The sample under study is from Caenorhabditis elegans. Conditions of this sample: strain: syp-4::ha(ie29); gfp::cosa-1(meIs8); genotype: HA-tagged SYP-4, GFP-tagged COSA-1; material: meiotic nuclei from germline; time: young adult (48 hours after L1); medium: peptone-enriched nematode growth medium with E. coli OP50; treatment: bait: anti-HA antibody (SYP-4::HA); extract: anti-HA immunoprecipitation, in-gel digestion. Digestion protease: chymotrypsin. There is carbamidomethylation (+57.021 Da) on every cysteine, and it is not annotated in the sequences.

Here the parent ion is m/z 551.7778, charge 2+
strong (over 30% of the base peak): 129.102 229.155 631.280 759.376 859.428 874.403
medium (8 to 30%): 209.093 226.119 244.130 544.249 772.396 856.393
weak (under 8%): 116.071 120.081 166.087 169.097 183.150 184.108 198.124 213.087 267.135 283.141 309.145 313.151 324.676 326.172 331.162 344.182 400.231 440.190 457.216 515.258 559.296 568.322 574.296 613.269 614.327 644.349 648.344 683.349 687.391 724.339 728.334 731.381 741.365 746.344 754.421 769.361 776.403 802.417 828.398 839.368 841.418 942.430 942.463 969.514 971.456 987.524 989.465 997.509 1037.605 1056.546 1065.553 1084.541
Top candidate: DKSSRGQDPL
Reliability: confident, 99%
Modifications: none
Chemical formula: C44H75N15O18
Theoretical neutral mass: 1101.5415 Da
Precursor error: -0.4 ppm
From protein: Ribosomal RNA processing protein 1 homolog (rrp-1, Q18674)
Protein positions: 275-284
Precursor neutral mass: 1101.541 Da
Stretches of unproven order: S4-R5, G6-Q7
Peak identities:
mz,ion
229.155,y2
874.403,b8
859.428,y8
759.376,b7
226.119,b2-18
856.393,b8-18
244.130,b2
772.396,y7
731.381,a7
344.182,y3
971.456,b9
987.524,y9
741.365,b7-18
574.296,b5
213.087,int(DP)
331.162,b3
841.418,y8-18
313.151,b3-18
326.172,y3-18
457.216,int(RGQD)
969.514,y9-18